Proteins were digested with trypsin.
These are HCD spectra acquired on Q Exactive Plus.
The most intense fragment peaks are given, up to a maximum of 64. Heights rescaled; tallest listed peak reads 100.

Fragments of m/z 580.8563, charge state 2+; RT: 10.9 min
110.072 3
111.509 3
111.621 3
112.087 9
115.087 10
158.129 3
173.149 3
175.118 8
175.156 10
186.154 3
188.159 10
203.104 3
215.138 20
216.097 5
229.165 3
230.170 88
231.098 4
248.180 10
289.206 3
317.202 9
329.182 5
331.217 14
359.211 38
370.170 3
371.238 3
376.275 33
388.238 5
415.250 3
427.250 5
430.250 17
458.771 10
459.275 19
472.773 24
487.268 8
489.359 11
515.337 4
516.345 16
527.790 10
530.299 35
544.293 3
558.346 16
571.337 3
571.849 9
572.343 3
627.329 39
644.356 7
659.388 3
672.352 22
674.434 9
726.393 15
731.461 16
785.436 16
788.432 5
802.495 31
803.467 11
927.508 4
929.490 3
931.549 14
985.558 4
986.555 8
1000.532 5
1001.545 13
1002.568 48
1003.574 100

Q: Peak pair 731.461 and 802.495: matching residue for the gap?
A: Gap 71.034: alanine (A), residue mass 71.037.

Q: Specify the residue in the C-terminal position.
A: Lysine (K)

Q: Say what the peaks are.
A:
ion	m/z
whole tag	230.170
a1	331.217
b1	359.211
y1	376.275
b2	430.250
a3	459.275
b3	487.268
y2	489.359
b4	544.293
p-H2O++	571.849
p-NH3++	572.343
a5	644.356
b5	672.352
y4	674.434
y5	731.461
b6	785.436
y6	802.495

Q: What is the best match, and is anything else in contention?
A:
  [+229.1629]-EAGGQLK[+229.1629] (almost certain)

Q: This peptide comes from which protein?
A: Aminopeptidase P family protein (D0Y83_04240, A0A5P6N981), residues 353 to 359; number of other genes with the same peptide: 1.

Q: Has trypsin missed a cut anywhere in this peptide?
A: None.

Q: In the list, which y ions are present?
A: y1, y2, y4, y5 and y6.

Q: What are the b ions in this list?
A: b1, b2, b3, b4, b5 and b6.